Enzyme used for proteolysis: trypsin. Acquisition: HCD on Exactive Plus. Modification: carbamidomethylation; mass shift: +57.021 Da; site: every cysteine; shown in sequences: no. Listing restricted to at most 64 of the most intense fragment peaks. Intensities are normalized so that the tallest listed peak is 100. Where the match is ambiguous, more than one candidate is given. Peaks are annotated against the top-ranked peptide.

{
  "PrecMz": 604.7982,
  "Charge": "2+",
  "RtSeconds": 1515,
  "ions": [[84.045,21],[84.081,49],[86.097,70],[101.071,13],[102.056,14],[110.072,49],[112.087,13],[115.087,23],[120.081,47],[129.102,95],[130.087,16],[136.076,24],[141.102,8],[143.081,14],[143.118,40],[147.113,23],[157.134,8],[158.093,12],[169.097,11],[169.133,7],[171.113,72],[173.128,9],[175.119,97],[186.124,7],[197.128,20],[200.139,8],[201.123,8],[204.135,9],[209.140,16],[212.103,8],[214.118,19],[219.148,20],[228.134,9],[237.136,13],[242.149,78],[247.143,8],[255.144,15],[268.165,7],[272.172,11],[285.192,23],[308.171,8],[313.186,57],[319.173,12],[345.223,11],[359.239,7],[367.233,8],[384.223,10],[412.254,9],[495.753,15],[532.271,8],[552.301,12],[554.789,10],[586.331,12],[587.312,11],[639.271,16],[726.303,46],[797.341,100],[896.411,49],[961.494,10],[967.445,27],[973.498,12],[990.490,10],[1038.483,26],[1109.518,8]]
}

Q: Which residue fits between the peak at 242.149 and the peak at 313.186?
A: The gap comes to 71.037. The residue that fits is alanine (A), residue mass 71.037.

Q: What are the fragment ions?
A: imm. E-H2O = 84.045, imm. E = 102.056, imm. R-NH3 = 112.087, internal AA-CO = 115.087, imm. Y = 136.076, internal AA = 143.081, a2+ = 143.118, y1-NH3+ = 158.093, b2+ = 171.113, y1+ = 175.119, internal AAA = 214.118, b3+ = 242.149, a4+ = 285.192, b4+ = 313.186, b5+ = 412.254, y5+ = 639.271, y6+ = 726.303, y7+ = 797.341, y8+ = 896.411, y9+ = 967.445, y10+ = 1038.483, y11+ = 1109.518

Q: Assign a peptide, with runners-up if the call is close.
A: VAAAVASGEYDR
Est. probability: 0.99

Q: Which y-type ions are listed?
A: y1, y5, y6, y7, y8, y9, y10 and y11.

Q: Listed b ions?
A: b2, b3, b4 and b5.